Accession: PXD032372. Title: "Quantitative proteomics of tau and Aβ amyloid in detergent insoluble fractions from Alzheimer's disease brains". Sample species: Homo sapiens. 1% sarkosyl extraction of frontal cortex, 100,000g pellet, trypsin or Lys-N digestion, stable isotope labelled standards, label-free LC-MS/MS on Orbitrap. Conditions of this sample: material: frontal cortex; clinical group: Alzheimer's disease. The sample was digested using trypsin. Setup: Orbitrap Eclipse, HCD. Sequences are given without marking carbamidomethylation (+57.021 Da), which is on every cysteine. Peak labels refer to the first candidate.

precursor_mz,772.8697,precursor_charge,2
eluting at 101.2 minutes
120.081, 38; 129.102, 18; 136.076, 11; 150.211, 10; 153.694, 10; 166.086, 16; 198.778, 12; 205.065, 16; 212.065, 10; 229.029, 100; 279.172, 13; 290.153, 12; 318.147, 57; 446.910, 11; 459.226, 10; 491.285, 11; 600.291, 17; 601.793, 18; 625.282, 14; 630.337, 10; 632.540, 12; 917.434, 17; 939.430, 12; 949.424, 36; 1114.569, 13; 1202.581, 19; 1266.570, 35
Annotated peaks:
y1 +F: 166.086
y2 +I: 279.172
b2 +M[Oxidation]G: 205.065
b3 +I: 318.147
b9: 917.434
b9++: 459.226
b12 +FSD: 1266.570
b12-NH3++: 625.282
a3: 290.153
immonium F: 120.081
Suggested sequence: M[Oxidation]GIGGLDKEFSDIF
Chance of being right: 0.75
Close rivals: anything else, 0.25